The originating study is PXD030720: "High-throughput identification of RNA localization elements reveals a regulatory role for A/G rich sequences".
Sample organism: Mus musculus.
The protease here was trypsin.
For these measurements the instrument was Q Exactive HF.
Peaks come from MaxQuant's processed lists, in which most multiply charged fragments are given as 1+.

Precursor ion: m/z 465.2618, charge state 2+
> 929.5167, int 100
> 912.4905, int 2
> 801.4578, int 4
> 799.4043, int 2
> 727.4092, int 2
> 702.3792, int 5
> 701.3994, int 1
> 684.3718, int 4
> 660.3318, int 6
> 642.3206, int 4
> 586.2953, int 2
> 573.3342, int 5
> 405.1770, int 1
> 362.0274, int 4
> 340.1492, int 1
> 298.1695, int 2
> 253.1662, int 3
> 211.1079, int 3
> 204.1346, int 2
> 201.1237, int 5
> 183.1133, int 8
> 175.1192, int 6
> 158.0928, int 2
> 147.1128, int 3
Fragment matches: 175.1192 [y1 +R]; 701.3994 [y5]; 642.3206 [b5]; 158.0928 [y1-NH3]; 684.3718 [y5-NH3]; 799.4043 [y6-NH3]; 211.1079 [b2-H2O]; 201.1237 [a2]; 929.5167 [prec]
Proposed sequence: LDREQIR
Confidence: 0.95
Not ruled out: none
Modified residues: none
Molecular formula: C38H68N14O13
Calculated mass: 928.5090 Da
Intensity explained: 72%
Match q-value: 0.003
Protein: Ribosomal L1 domain-containing protein 1 (Rsl1d1, Q8BVY0)
Location: 31-37
Taxon: Mus musculus
Residues whose order the peaks leave open: L1-D2, R3-Q5